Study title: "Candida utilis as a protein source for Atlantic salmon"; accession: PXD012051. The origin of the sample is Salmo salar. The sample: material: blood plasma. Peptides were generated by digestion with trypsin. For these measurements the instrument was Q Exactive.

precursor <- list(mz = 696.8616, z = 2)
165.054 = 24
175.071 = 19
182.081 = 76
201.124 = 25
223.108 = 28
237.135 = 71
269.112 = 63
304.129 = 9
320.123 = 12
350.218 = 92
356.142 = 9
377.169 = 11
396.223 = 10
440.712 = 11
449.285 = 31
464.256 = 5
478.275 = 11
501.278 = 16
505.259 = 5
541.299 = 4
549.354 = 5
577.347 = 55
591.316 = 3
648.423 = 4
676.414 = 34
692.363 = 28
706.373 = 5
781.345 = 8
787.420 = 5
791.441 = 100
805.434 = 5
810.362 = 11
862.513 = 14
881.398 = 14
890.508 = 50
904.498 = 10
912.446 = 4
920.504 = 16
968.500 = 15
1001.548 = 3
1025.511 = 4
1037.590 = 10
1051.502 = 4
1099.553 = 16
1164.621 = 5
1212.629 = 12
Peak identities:
m/z 182.081: y(1)
m/z 269.112: y(2)
m/z 356.142: y(3)
m/z 237.135: b(2)
m/z 350.218: b(3)
m/z 449.285: b(4)
m/z 577.347: b(5)
m/z 676.414: b(6)
m/z 791.441: b(7)
m/z 396.223: b(7)(2+)
m/z 890.508: b(8)
m/z 549.354: a(5)
m/z 648.423: a(6)
m/z 862.513: a(8)
m/z 175.071: internal-SS
m/z 478.275: internal-HIVQ
Rank 1: VHIVQVDVFSSY (99%)
Modified residues: none
Explained intensity: 66%
Species: Salmo salar
Cleavage: one end was not made by the enzyme